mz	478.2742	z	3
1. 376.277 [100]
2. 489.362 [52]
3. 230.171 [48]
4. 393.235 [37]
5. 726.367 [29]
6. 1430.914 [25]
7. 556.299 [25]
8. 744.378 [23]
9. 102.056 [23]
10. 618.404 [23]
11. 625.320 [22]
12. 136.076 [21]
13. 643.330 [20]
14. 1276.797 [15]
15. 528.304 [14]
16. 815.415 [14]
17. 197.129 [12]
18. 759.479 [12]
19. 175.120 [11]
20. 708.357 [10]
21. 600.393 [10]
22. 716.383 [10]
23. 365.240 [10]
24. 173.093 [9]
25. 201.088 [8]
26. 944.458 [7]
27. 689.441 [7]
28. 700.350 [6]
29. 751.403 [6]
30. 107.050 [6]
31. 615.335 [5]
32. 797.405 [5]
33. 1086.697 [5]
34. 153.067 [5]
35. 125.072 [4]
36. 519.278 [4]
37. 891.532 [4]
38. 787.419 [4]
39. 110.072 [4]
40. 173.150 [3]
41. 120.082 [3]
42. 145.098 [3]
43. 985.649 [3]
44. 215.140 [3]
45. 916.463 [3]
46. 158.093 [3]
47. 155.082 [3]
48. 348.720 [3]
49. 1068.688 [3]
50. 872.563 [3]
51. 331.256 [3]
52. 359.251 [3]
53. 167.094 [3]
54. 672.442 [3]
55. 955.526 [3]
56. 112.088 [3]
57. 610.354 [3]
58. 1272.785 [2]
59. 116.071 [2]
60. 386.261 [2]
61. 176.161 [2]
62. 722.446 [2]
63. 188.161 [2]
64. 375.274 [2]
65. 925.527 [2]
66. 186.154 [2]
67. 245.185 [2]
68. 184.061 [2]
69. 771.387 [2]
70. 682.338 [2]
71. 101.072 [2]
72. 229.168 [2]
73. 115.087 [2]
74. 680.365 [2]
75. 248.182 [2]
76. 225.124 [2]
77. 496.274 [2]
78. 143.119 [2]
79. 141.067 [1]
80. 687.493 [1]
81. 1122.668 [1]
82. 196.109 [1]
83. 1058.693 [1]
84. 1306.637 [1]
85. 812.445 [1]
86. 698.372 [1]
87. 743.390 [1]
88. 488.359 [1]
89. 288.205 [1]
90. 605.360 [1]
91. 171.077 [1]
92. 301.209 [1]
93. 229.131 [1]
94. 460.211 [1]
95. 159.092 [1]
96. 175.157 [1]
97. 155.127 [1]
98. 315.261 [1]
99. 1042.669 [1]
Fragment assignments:
- 102.06: imm(E)
- 136.08: imm(Y)
- 145.10: int(TA-CO)
- 155.08: int(TA-H2O)
- 173.09: int(TA)
- 201.09: int(AE)
- 230.17: cleaved tag
- 245.19: y2^2
- 359.25: y1-NH3
- 365.24: a1
- 376.28: y1
- 393.24: b1
- 489.36: y2
- 528.30: a2
- 556.30: b2
- 600.39: y3-H2O
- 615.34: a3
- 618.40: y3
- 625.32: b3-H2O
- 643.33: b3
- 689.44: y4
- 716.38: a4
- 726.37: b4-H2O
- 744.38: b4
- 787.42: a5
- 797.41: b5-H2O
- 815.42: b5
- 916.46: a6
- 944.46: b6
Rank 1: [TMT6plex]-YYSTAELK[TMT6plex]
ID confidence: 99%
Molecular formula: C61[13C]8H107N11[15N]2O19
Theoretical neutral mass: 1431.8015 Da
Precursor mass error: -0.5 ppm
Bond coverage: 7 of 7
Protein's organism: Cupriavidus necator
Order not fixed by the main ion series: none

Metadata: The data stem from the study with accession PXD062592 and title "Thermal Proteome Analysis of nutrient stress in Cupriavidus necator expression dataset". This sample is of Cupriavidus necator H16 origin. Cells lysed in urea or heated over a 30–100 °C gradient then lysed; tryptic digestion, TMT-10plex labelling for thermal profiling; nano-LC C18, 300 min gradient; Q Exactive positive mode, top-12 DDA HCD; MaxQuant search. Conditions of this sample: strain: H16; material: cells. The proteins underwent trypsin digestion. Instrument | Q Exactive. These are deconvoluted peaks, so an ion of higher charge, the precursor included, can appear at its 1+ m/z.